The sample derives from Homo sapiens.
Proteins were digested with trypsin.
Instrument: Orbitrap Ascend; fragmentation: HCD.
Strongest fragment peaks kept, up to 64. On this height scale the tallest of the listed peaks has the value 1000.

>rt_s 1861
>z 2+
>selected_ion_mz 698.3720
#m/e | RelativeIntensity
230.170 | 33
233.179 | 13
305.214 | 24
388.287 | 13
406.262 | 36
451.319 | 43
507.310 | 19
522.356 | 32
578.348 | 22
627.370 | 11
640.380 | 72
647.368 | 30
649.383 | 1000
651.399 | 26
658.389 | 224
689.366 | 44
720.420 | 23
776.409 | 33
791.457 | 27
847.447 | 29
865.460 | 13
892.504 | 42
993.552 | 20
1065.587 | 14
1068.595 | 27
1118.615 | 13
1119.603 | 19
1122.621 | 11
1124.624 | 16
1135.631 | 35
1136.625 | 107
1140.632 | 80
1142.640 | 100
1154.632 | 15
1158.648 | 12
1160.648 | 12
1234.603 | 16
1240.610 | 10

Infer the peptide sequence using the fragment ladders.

Taking the precursor at m/z 698.3720 with its charge of 2+, we get a neutral mass of 1394.729 Da.

Reading the y ions from the C-terminus, with water plus a proton (19.018) as the start:
y1 451.319: +432.301 = K(+304.21)
y2 522.356: +71.037 = A
y3 651.399: +129.043 = E
Last y ion to MH+: 744.34 = a gap of unknown composition

The b series is read from the N-terminus and starts from a proton (1.007):
b1 406.262: +405.255 = T with the terminal +304.21
b2 507.310: +101.048 = T
b3 578.348: +71.038 = A

b 578.348 plus y 651.399 differs from the neutral mass plus two protons by 167.00 = S(+79.97)

The match is [TMTpro]-TTAS[Phospho]EAK[TMTpro] (calculated mass 1394.730 Da).

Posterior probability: 0.99
Assignments: 649.383 precursor-H3PO4²⁺, 689.366 precursor-H2O²⁺, 451.319 y1, 892.504 y6-H3PO4, 406.262 b1, 776.409 b5-H3PO4, 522.356 y2, 647.368 b4-H3PO4, 847.447 b6-H3PO4, 791.457 y5-H3PO4, 651.399 y3, 305.214 tag ion, 720.420 y4-H3PO4, 578.348 b3, 507.310 b2